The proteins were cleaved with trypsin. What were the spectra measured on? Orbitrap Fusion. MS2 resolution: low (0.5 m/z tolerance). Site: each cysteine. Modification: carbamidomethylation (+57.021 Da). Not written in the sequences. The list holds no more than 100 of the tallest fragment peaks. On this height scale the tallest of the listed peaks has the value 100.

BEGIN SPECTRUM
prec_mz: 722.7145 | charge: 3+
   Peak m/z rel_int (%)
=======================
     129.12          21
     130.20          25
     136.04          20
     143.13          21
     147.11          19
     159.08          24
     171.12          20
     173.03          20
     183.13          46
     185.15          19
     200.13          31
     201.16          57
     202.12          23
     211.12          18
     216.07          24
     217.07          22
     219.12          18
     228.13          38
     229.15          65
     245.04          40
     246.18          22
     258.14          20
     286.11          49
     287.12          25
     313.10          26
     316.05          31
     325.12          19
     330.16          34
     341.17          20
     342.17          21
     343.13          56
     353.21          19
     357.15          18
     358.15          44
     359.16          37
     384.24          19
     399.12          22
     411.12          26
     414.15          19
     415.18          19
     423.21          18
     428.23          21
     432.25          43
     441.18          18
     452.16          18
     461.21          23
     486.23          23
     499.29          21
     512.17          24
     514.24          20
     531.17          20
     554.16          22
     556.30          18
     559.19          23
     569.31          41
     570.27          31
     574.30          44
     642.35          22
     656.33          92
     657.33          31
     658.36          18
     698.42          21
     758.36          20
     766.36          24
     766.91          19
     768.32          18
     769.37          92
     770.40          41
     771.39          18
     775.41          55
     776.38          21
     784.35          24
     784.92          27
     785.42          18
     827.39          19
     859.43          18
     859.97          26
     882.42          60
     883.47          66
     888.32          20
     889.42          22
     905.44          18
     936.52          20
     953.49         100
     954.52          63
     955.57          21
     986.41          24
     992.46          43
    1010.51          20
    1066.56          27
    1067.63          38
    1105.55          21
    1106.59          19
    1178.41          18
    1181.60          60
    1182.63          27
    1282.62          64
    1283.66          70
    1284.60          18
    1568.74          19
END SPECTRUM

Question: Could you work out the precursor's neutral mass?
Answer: Computed: 2165.122 Da. Method: (m/z − 1.00728) × 3.

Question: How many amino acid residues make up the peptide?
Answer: Residues: 21.

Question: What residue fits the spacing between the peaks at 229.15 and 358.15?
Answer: The difference is 129.00, which corresponds to glutamate (E), residue mass 129.04.

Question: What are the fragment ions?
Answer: y1 147.11; y2 246.18; y4 432.25; y5 569.31; y7 769.37; y8 882.42; y9 953.49; y10 1066.56; y11 1181.60; y12 1282.62; y12(2+) 642.35; y13(2+) 698.42; y15(2+) 784.35; y18(2+) 905.44; b2 229.15; b3 358.15; b5 486.23; b20(2+) 1010.51; y1-H2O 129.12; y2-H2O 228.13; y9-NH3 936.52; b2-H2O 211.12; b4-H2O 411.12; a2 201.16; a3 330.16; y6 or b7 656.33; y7 iso1 770.40; y9 iso1 954.52; y11 iso1 1182.63

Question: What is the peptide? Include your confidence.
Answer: LDEAGLGDITDIAILSHGEVK
How sure: high, 99%
Close rivals: none in contention